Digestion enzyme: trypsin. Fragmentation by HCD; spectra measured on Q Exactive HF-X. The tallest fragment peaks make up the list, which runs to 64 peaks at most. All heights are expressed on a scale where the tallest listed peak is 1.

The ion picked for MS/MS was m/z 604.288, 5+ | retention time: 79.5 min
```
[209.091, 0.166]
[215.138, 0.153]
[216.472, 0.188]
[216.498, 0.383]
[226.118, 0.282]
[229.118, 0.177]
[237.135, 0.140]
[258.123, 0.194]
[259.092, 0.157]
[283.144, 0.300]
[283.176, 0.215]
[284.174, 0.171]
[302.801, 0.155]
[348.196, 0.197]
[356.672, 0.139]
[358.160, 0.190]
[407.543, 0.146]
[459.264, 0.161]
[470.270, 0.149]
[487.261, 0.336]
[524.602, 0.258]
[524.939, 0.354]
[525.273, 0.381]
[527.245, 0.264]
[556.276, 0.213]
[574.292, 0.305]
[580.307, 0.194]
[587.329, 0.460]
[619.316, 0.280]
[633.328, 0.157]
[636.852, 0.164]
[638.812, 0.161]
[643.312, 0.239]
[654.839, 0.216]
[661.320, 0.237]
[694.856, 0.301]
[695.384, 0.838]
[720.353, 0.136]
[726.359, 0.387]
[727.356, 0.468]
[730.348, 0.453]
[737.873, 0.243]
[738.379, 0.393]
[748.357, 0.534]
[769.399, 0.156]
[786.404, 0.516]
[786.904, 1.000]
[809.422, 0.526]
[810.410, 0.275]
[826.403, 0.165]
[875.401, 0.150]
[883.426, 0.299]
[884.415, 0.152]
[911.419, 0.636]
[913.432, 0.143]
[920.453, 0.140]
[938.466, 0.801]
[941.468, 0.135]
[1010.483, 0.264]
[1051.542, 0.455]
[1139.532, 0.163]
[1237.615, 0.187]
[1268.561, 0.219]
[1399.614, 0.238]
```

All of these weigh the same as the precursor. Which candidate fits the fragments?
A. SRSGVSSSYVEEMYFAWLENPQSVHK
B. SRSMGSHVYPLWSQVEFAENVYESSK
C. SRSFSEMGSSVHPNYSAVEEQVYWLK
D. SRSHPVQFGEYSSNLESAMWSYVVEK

SRSGVSSSYVEEMYFAWLENPQSVHK, labeled A. b and y ion matches: 19 for A, 2 for B, 1 for C and 1 for D.

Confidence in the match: confident
Assignments: 226.118: int(PQ), 229.118: int(VE), 237.135: int(VH), 258.123: int(AW), 259.092: int(EE), 284.174: y2, 348.196: y6^2, 358.160: int(VEE), 459.264: a5, 470.270: y4, 487.261: b5, 556.276: b6-18, 574.292: b6, 619.316: y10^2, 633.328: a7, 643.312: b7-18, 654.839: y11^2, 661.320: b7, 695.384: y6, 730.348: b8-18, 748.357: b8, 809.422: y7, 883.426: a9, 911.419: b9, 920.453: y8-18, 938.466: y8, 1010.483: b10, 1051.542: y9, 1139.532: b11, 1237.615: y10, 1268.561: b12, 1399.614: b13